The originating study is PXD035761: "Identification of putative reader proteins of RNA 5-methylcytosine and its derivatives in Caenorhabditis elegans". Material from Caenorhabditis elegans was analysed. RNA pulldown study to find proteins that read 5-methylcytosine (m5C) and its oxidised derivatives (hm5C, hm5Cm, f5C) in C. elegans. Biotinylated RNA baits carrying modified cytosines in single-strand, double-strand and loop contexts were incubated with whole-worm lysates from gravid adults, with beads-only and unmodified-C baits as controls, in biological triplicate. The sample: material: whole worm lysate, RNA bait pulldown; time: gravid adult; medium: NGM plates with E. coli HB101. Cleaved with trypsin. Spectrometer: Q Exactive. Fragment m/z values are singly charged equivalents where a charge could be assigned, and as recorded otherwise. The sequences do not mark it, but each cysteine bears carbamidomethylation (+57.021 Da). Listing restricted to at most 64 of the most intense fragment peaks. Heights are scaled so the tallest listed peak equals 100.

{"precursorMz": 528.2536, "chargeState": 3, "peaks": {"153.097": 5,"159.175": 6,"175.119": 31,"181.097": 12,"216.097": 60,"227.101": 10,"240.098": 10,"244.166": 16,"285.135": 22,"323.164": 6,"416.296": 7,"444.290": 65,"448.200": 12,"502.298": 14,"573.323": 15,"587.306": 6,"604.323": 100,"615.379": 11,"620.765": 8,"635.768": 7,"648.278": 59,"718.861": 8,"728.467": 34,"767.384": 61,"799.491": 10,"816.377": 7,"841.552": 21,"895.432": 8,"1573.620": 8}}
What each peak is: 175.119 is y1 +R, 444.290 is y4 +GLV, 604.323 is y5 +C, 767.384 is y6 +Y, 285.135 is b2 +FH, 448.200 is b3 +Y, 648.278 is b5 +AE, 816.377 is b7 +PA, 587.306 is y5-NH3, 227.101 is int. EP
Call: FHYAEPAYCGLVR (prob. 99%)
Formula: C73H103N19O19S | Calculated mass: 1581.7398 Da | Precursor mass error: -0.5 ppm | Share of listed intensity explained: 58% | Backbone bonds with an ion: 7 of 12 | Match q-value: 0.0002 | Protein: DNA-directed RNA polymerase I subunit RPA2 homolog (rpoa-2, Q27493) | Organism: Caenorhabditis elegans | Residues whose order the peaks leave open: F1-H2, A4-E5, P6-A7, G10-V12